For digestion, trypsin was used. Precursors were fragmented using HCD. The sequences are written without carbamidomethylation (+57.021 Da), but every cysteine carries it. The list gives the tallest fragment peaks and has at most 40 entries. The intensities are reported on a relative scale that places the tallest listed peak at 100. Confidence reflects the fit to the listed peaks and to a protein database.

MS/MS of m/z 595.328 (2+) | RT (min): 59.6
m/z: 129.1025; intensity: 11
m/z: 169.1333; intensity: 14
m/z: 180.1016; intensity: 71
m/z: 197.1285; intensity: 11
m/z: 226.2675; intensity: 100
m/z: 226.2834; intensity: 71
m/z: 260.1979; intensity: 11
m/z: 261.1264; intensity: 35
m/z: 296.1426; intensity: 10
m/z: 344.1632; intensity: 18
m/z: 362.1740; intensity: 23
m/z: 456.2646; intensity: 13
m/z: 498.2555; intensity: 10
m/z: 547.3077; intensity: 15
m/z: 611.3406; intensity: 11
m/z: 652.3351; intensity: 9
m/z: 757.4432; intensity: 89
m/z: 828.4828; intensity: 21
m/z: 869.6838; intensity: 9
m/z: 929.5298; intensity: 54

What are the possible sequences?
LM[Oxidation]TAPLSAELK [99%]

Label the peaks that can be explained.
y1-18	129.1025
b2-64	197.1285
y2	260.1979
b2	261.1264
b3-18	344.1632
b3	362.1740
y9-18^2	456.2646
int PLSAE	498.2555
y5	547.3077
int PLSAEL	611.3406
y7	757.4432
y8	828.4828
y9	929.5298

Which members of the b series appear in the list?
b2 and b3.

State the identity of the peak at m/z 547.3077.
m/z 547.3077 represents y5, namely the last 5 residues (SAELK), charge 1+.